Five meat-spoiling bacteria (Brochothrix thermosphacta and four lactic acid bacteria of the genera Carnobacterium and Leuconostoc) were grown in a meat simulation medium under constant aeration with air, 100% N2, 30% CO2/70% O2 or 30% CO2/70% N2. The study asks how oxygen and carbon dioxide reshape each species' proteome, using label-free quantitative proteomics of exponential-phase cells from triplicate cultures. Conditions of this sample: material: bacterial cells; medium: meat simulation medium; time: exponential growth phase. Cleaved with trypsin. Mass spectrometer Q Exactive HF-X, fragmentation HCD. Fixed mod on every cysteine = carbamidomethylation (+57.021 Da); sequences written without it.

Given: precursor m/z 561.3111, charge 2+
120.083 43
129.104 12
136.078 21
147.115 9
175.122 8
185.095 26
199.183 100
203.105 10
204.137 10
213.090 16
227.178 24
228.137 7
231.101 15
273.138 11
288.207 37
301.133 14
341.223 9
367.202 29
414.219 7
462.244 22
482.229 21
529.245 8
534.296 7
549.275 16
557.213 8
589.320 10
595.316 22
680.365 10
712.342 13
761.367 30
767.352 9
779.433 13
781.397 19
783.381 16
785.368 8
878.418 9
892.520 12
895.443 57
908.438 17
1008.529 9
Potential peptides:
1. LINWLDYGK 99%
Theoretical neutral mass: 1120.5917 Da
Intensity explained: 53%
Bond coverage: 8 of 8
Protein match: PucR family transcriptional regulator ligand-binding domain-containing protein (RAK27_04660, A0AAW9JRL6)
Protein positions: 301-309
Observed mass: 1120.608 Da
Order not fixed by the main ion series: none
Annotated peaks: 199.183 -> a2, 895.443 -> y7, 367.202 -> y3, 227.178 -> b2, 595.316 -> y5, 136.078 -> imm Y, 482.229 -> y4, 781.397 -> y6, 301.133 -> int(NW), 129.104 -> y1-H2O, 273.138 -> int(NW-CO), 204.137 -> y2, 878.418 -> y7-NH3, 341.223 -> b3, 147.115 -> y1, 1008.529 -> y8, 529.245 -> int(NWLD), 414.219 -> int(INW), 228.137 -> int(IN)